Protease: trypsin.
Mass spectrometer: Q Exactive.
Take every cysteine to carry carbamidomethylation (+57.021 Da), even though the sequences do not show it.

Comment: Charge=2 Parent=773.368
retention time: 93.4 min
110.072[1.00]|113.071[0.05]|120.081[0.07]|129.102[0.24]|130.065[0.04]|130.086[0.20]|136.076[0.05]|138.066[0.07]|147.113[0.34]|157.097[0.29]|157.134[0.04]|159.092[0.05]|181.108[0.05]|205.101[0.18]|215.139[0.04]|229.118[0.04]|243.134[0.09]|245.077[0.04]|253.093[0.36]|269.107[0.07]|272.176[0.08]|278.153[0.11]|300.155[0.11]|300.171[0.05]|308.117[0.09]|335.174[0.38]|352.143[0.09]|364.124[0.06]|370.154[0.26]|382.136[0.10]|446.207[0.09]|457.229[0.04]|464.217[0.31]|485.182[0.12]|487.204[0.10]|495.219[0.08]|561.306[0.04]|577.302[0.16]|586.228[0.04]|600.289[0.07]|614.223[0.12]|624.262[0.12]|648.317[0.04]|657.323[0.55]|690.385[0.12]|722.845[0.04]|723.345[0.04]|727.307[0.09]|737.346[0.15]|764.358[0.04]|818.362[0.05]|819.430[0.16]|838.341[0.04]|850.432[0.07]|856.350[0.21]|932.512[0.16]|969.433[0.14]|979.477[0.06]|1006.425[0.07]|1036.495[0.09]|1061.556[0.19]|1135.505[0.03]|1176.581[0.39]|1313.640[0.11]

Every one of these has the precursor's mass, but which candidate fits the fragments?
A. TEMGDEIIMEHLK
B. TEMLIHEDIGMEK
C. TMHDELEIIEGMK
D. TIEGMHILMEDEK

TMHDELEIIEGMK, choice C. b and y ions that find a matching peak: 2 for A, 5 for B, 19 for C and 4 for D.

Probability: 99%
Labelled peaks: 110.072: imm(H); 657.323: y11²⁺; 1176.581: y10; 335.174: y3; 253.093: int HD; 147.113: y1; 464.217: y4; 370.154: b3; 129.102: y1-H2O; 856.350: b7; 130.086: y1-NH3; 1061.556: y9; 205.101: a2; 819.430: y7; 932.512: y8; 577.302: y5; 969.433: b8; 614.223: b5; 485.182: b4; 690.385: y6; 278.153: y2; 1313.640: y11; 300.155: int IEG; 382.136: int HDE; 487.204: int DELE; 352.143: b3-H2O; 727.307: b6; 446.207: y4-H2O; 243.134: int EL; 495.219: int HDEL; 269.107: int MH; 364.124: int HDE-H2O; 723.345: y12²⁺+i; 586.228: a5; 764.358: precursor-H2O²⁺; 648.317: y11-H2O²⁺; 245.077: int DE; 838.341: b7-H2O; 215.139: int EL-CO; 722.845: y12²⁺